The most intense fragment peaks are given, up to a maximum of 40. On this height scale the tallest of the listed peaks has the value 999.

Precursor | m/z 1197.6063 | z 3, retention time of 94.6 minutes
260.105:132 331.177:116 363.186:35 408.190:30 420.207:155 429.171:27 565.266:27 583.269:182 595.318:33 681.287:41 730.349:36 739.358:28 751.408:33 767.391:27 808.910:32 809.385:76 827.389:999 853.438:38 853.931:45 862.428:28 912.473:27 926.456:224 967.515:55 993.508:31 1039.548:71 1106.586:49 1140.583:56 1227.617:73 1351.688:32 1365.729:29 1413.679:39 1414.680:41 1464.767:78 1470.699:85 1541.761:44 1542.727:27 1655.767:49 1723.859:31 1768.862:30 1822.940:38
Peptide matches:
#1 MAGVGGQGVVTGSHILSTAVINAGGESTIVPFYGSEK (confidence 0.99)
Modifications: none
Theoretical neutral mass: 3589.8086 Da
Bond coverage: 17 of 36
Organism: Nitrospira moscoviensis
Measured neutral mass: 3589.797 Da
Identified fragments:
363.19	y3 +SEK
420.21	y4 +G
583.27	y5 +Y
827.39	y7 +PF
926.46	y8 +V
1039.55	y9 +I
1140.58	y10 +T
1227.62	y11 +S
1413.68	y13 +GE
1470.70	y14 +G
1541.76	y15 +A
1655.77	y16 +N
1768.86	y17 +I
260.11	b3 +MAG
1351.69	b15
1464.77	b16 +L
1723.86	b19 +STA
862.43	b19^2
1822.94	b20 +V
565.27	y5-H2O
809.39	y7-H2O
739.36	b9-H2O
767.39	b17-H2O^2
853.44	b19-H2O^2
853.93	b19-NH3^2
408.19	internal PFY
681.29	internal PFYGSE
1414.68	y13 iso1

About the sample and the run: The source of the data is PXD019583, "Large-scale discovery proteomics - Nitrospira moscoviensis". Derived from Nitrospira moscoviensis. Soluble proteins: bead/sonication lysis, TCA precipitation, urea, DTT/IAM, trypsin, high pH RP fractionation (8 fractions). Membranes: French press, ultracentrifugation, DDM solubilisation, LysC/trypsin/chymotrypsin digests, Oasis HLB. Nano-LC DDA on Q Exactive Plus, duplicate injections. The sample: run type: fraction series; strain: M-1; genome: NZ_CP011801.1; material: cells; medium: NOB mineral salts medium with nitrite; setting: membrane bioreactor, steady state; extract: soluble protein fraction, high pH reversed-phase fractionated; fraction: high pH fraction 6. Proteins were cut into peptides with trypsin.